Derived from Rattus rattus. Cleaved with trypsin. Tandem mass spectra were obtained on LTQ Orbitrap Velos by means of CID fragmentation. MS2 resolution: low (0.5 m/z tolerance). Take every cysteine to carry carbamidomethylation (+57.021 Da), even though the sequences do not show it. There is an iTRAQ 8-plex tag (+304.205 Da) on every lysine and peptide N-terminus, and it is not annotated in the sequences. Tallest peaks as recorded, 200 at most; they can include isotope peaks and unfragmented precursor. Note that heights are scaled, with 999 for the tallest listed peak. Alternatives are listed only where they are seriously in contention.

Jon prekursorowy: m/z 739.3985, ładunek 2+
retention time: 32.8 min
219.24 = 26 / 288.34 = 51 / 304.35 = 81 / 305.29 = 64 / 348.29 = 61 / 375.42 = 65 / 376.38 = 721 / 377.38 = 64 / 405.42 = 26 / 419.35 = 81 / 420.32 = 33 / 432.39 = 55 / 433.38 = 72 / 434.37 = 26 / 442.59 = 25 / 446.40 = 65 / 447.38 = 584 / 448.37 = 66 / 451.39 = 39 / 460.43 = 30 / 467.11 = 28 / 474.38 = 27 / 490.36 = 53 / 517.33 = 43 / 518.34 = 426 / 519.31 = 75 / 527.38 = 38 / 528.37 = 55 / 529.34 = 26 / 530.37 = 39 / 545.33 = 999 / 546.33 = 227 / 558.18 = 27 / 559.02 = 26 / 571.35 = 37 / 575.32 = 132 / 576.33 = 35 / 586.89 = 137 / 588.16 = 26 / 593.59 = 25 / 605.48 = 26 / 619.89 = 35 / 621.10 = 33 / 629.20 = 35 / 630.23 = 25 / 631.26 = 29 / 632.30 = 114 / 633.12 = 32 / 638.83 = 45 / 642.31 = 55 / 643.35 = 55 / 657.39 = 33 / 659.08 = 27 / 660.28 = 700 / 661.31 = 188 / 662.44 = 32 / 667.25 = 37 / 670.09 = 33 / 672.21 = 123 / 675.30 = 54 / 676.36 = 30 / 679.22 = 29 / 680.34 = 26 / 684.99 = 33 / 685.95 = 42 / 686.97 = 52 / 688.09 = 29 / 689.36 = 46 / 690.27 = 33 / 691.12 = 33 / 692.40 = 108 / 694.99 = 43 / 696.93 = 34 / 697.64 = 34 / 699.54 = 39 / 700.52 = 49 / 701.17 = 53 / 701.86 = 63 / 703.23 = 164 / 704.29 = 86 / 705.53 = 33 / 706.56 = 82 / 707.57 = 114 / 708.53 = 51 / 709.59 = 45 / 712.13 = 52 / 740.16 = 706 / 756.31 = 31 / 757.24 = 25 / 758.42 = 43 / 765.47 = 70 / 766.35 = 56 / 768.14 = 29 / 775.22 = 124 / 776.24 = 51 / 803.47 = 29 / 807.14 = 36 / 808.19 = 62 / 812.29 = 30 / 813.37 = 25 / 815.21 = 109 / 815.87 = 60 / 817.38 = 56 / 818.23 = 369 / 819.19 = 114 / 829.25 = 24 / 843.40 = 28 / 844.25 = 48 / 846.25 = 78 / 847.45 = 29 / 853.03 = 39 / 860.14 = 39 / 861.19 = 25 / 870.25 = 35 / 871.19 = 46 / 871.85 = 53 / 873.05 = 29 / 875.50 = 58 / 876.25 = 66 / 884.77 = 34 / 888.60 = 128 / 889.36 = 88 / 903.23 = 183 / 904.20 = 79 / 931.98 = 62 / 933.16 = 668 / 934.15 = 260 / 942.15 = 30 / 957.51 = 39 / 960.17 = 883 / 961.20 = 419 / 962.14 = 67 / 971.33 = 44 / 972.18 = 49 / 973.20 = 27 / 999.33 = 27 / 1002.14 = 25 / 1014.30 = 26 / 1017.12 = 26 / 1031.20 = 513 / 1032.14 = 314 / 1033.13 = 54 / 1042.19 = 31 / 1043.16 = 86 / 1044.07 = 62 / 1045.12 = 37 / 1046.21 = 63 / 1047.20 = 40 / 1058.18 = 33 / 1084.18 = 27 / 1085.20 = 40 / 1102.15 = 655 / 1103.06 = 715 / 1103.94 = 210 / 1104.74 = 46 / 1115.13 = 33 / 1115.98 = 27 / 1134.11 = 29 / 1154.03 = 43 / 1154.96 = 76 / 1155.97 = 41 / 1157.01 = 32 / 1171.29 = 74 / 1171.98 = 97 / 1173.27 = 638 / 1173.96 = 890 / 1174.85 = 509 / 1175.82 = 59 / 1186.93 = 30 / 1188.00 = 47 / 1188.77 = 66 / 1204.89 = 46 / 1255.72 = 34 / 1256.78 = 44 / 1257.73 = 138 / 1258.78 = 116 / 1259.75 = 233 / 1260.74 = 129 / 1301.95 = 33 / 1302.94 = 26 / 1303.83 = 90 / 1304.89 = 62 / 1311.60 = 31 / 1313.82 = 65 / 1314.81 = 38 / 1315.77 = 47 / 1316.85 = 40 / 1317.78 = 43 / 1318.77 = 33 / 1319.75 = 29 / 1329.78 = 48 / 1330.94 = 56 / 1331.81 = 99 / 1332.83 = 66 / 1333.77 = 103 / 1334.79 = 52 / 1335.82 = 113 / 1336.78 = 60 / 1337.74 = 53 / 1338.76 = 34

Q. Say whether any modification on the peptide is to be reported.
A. No.

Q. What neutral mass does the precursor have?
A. Using (m/z − 1.00728) × 2, the mass is 1476.782 Da.

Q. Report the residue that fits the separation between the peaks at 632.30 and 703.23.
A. The step is 70.93; alanine (A) has residue mass 71.04 and matches it.

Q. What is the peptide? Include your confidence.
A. AAAGGADDLSAVR
Assignment confidence: confident, 99%

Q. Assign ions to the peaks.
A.
  545.33 y5
  660.28 y6
  775.22 y7
  846.25 y8
  903.23 y9
  960.17 y10
  1031.20 y11
  1102.15 y12
  447.38 b2
  518.34 b3
  575.32 b4
  632.30 b5
  703.23 b6
  818.23 b7
  933.16 b8
  448.37 b2 iso1
  519.31 b3 iso1
  546.33 y5 iso1
  576.33 b4 iso1
  633.12 b5 iso1
  661.31 y6 iso1
  704.29 b6 iso1
  776.24 y7 iso1
  819.19 b7 iso1
  847.45 y8 iso1
  904.20 y9 iso1
  934.15 b8 iso1
  961.20 y10 iso1
  1032.14 y11 iso1

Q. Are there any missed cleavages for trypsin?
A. No missed cleavages.

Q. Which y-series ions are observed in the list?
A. y5, y6, y7, y8, y9, y10, y11 and y12.

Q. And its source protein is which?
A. FHF complex subunit HOOK-interacting protein 1B (Fhip1b, Q66H54, Rattus norvegicus), residues 58 to 70.

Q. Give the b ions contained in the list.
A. b2, b3, b4, b5, b6, b7 and b8.